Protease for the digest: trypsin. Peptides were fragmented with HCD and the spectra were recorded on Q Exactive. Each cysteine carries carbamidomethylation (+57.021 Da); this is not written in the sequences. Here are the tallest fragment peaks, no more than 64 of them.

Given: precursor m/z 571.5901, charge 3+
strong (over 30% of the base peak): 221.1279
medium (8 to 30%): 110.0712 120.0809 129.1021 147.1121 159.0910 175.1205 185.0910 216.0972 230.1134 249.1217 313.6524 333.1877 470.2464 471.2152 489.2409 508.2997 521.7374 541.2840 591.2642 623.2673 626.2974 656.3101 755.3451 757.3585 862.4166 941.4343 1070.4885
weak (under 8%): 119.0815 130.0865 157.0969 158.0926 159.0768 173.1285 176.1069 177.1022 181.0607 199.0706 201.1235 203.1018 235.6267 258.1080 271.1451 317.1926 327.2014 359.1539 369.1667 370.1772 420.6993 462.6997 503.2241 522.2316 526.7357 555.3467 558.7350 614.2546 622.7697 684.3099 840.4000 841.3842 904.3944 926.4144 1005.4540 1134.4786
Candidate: TFTTQETM[+15.9949]TN[+0.9840]AHSAR [99%]
Chemical formula: C69H109N21O28S
Monoisotopic mass: 1711.7472 Da
Share of listed intensity explained: 55%
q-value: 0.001
Neutral mass: 1711.748 Da
Residues whose order the peaks leave open: T1-F2, T3-Q5, S13-A14
Peak labels:
110.0712,imm H
120.0809,imm F
158.0926,y1-NH3
159.0768,SA internal
175.1205,y1
185.0910,TT-H2O internal
203.1018,TT internal
221.1279,a2
230.1134,TQ internal
235.6267,y4^2
249.1217,b2
258.1080,QE internal
271.1451,y5^2
333.1877,y3
359.1539,TQE internal
370.1772,y7-H2O^2
470.2464,y4
503.2241,y9^2
541.2840,y5
558.7350,y10-H2O^2
622.7697,y11-H2O^2
623.2673,y11-NH3^2
656.3101,y6
757.3585,y7
840.4000,y8-CH4SO
904.3944,y8
1070.4885,y10-CH4SO
1134.4786,y10